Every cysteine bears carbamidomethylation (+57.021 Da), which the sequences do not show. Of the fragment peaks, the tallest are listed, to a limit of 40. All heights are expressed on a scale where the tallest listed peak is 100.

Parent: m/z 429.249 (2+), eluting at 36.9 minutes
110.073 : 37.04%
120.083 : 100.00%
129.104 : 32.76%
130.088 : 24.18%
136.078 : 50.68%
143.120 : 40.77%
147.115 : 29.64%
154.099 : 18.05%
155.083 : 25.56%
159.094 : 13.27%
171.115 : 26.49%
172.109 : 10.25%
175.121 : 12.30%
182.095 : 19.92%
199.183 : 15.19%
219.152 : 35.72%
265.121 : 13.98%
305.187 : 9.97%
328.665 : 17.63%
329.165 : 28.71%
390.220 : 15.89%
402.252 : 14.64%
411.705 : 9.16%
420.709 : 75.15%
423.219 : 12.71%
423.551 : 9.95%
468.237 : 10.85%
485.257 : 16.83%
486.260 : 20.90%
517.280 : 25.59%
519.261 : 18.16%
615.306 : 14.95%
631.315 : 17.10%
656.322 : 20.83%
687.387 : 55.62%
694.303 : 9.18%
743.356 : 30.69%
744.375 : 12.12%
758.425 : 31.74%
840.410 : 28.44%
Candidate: VAGIDINR, probability 0.90
Modifications: none
Formula: C36H64N12O12
Monoisotopic mass: 856.4767 Da
Explained intensity: 20%
Bond coverage: 5 of 7
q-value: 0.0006
Taxon: Carnobacterium divergens
Neutral mass: 856.483 Da
Annotation: 143.12: a2, 171.12: b2, 175.12: y1, 402.25: y3, 517.28: y4, 687.39: y6, 758.43: y7
Apparently also in the isolation window: QAFVPSHEGWK/3 at m/z 429.22, with 147.12: y1, 390.22: y3, 519.26: y4, 656.32: y5, 743.36: y6, 840.41: y7

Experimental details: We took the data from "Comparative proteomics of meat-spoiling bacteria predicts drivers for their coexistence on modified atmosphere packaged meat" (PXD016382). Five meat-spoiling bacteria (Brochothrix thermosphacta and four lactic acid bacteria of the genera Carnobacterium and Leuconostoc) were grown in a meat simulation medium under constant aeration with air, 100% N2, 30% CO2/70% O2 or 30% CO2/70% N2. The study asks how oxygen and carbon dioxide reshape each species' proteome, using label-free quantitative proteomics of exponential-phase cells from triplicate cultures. Enzyme: trypsin. MS instrument: Q Exactive HF-X | fragmentation: HCD.